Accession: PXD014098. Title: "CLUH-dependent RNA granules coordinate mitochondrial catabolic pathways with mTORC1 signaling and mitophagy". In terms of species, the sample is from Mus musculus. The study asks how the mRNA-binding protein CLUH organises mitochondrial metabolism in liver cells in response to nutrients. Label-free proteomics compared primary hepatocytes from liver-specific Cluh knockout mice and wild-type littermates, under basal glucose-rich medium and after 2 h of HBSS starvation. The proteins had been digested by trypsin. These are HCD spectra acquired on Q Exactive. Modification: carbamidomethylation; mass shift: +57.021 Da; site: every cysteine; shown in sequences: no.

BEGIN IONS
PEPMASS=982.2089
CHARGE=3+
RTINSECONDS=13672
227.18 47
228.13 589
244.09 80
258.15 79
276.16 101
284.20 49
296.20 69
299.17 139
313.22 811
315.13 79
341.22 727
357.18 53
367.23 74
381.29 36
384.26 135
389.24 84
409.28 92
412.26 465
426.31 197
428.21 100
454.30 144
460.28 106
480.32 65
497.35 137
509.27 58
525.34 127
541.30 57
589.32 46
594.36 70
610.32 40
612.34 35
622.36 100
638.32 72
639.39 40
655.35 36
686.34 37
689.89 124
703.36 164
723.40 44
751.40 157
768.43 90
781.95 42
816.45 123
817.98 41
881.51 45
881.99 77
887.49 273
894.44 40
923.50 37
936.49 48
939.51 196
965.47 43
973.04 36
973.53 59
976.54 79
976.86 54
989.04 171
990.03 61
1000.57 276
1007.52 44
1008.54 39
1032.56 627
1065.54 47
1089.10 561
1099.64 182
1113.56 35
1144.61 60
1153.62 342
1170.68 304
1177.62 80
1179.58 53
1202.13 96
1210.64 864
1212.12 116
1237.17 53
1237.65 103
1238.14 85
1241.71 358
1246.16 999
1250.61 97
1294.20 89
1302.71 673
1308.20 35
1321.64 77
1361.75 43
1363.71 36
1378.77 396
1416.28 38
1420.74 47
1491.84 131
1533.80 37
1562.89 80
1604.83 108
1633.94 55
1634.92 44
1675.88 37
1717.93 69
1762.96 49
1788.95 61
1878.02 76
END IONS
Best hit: IGGILANELSVDEAALHAAVIAINEAIEK, probability 99%
PTMs: none
Explained intensity: 83%
Bond coverage: 25 of 28
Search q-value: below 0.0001
Protein's organism: Mus musculus
Measured neutral mass: 2943.605 Da
Peak labels: int. IL 227.18, b(3) 228.13, int. NE 244.09, y(2)-H2O 258.15, y(2) 276.16, int. GIL 284.20, int. LAN 299.17, a(4) 313.22, int. ANE 315.13, b(4) 341.22, int. NEL 357.18, y(3) 389.24, int. ILAN 412.26, a(5) 426.31, int. LANE 428.21, b(5) 454.30, y(4) 460.28, a(6) 497.35, b(6) 525.34, y(5) 589.32, b(7)-NH3 622.36, b(7) 639.39, y(6)-NH3 686.34, y(13)(2+) 689.89, y(6) 703.36, b(8)-NH3 751.40, b(8) 768.43, y(15)(2+) 781.95, y(7) 816.45, b(9) 881.51, y(17)(2+) 881.99, y(8) 887.49, b(19)(2+) 923.50, y(18)(2+) 939.51, b(20)(2+) 973.04, prec-NH3(3+) 976.54, y(19)(2+) 989.04, y(9) 1000.57, y(20)(2+) 1032.56, y(21)(2+) 1089.10, y(10) 1099.64, y(22)-H2O(2+) 1144.61, y(22)(2+) 1153.62, y(11) 1170.68, y(23)-NH3(2+) 1202.13, y(23)(2+) 1210.64, y(24)-H2O(2+) 1237.17, y(24)-NH3(2+) 1237.65, y(12) 1241.71, y(24)(2+) 1246.16, y(25)-NH3(2+) 1294.20, y(25)(2+) 1302.71, y(13)-NH3 1361.75, y(13) 1378.77, y(28)(2+) 1416.28, y(15) 1562.89, y(16) 1633.94, y(17) 1762.96, y(18) 1878.02